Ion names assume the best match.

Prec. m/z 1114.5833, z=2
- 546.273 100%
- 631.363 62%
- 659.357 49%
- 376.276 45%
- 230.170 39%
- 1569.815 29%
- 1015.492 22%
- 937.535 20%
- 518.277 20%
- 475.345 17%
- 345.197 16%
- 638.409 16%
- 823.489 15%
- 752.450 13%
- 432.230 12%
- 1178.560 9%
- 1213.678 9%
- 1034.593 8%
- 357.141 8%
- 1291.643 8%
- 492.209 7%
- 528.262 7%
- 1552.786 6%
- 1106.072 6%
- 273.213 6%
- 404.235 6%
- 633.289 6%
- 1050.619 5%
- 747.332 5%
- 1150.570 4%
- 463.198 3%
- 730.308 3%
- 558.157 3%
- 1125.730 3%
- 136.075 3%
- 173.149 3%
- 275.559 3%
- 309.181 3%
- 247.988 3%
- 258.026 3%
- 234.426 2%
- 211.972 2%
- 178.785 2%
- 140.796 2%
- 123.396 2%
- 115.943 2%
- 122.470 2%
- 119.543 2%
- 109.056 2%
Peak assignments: y1 +K(+229.16) 376.276; y2 +V 475.345; y3 +Y 638.409; y4 +N 752.450; y5 +A 823.489; y6 +N 937.535; y7 +I 1050.619; y8 +Y 1213.678; y12 1569.815; b1 +(+229.16)-D 345.197; b2 +S 432.230; b3 +N 546.273; b4 +I 659.357; b8 1015.492; b9 +Y 1178.560; b10 +I 1291.643; y12-NH3 1552.786; b3-H2O 528.262; a2 404.235; a3 518.277; a4 631.363; precursor-NH3^2+ 1106.072; int. PGSD 357.141; int. NANY 463.198; int. PGSDYI 633.289; immonium Y 136.075; cleaved tag 230.170
Candidates, best first:
- (+229.16)-DSNIPGSDYINANYVK(+229.16) | almost certain
PTMs: a TMT 6/10/11-plex tag on the N-terminus and a TMT 6/10/11-plex tag on K16
Elemental formula: C93[13C]8H156N22[15N]2O32
Calculated mass: 2227.1527 Da
Precursor mass error: -0.3 ppm
Explained intensity: 88%
Cleavages seen: 12 of 15
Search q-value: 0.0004
Measured neutral mass: 2227.152 Da
Order taken from the database: P5-D8

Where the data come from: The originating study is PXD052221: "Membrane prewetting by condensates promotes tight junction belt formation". The sample was prepared from Canis lupus familiaris. Sample details: strain: MDCK-II. Digestion protease: trypsin. Acquired on Orbitrap Fusion Lumos.